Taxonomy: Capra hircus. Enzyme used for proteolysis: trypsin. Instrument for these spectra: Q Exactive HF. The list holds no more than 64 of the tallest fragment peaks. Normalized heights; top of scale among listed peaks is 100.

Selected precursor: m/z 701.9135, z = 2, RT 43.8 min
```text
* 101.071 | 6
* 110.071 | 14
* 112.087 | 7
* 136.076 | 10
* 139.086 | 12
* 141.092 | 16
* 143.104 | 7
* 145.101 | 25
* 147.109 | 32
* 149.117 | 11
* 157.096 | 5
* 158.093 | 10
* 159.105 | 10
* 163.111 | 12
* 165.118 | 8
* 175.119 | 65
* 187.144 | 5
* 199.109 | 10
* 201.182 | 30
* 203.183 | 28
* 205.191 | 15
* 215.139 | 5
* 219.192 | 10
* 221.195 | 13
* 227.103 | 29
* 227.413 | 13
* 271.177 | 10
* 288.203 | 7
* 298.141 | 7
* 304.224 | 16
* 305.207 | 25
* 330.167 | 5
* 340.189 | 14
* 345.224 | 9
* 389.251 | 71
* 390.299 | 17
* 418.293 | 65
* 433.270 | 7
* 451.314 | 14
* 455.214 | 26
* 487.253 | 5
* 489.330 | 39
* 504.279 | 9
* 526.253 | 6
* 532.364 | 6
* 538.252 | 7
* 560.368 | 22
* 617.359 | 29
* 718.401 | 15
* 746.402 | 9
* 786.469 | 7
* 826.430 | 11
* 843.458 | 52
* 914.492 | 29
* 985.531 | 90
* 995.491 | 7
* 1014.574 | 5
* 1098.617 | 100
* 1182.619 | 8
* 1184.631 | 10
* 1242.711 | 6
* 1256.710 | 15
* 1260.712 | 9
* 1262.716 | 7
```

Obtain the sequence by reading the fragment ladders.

With m/z 701.9135 and charge 2+, the precursor has a neutral mass of 1401.812 Da.

Reading from the C-terminal end, the y series starts at water plus a proton (19.018):
y1 175.119: +156.101 = R
y2 288.203: +113.084 = L/I
y3 389.251: +101.048 = T
y4 504.279: +115.028 = D
y5 617.359: +113.080 = L/I
y6 746.402: +129.043 = E
y7 843.458: +97.056 = P
y8 914.492: +71.034 = A
y9 985.531: +71.039 = A
Whole peptide (MH+) minus the last y ion: 417.29 = L/I with the terminal +304.21

b series, N-terminal residue first, counted from a proton (1.007):
b1 418.293: +417.286 = L/I with the terminal +304.21
b2 489.330: +71.037 = A
b3 560.368: +71.038 = A
b5 786.469: +226.101 = a mass that would fit E + P
b7 1014.574: +228.105 = a mass that would fit D + L/I, or E + V, or M + P, or N + N
From: last b ion; to: whole peptide (MH+ - H2O); difference: 370.24 = a gap, left open

The matched peptide reads [iTRAQ8plex]-IAAPELDTLR and has a calculated mass of 1401.813 Da. The steps do not tell L from I, so the letters chosen there are not shown by the ladders.

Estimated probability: 0.99
Fragment matches:
- y9, 985.531
- y3, 389.251
- y1, 175.119
- b1, 418.293
- y7, 843.458
- b2, 489.330
- y8, 914.492
- internal PE, 227.103
- y5, 617.359
- internal PELD, 455.214
- b3, 560.368
- a1, 390.299
- internal PEL, 340.189
- y7-NH3, 826.430
- y2-NH3, 271.177
- y1-NH3, 158.093
- internal PE-CO, 199.109
- y6, 746.402
- y4, 504.279
- y2, 288.203
- internal APE, 298.141
- R-NH3 immonium, 112.087
- b5, 786.469
- internal TL, 215.139
- internal TL-CO, 187.144
- y4-NH3, 487.253
- b7, 1014.574
- internal LDT, 330.167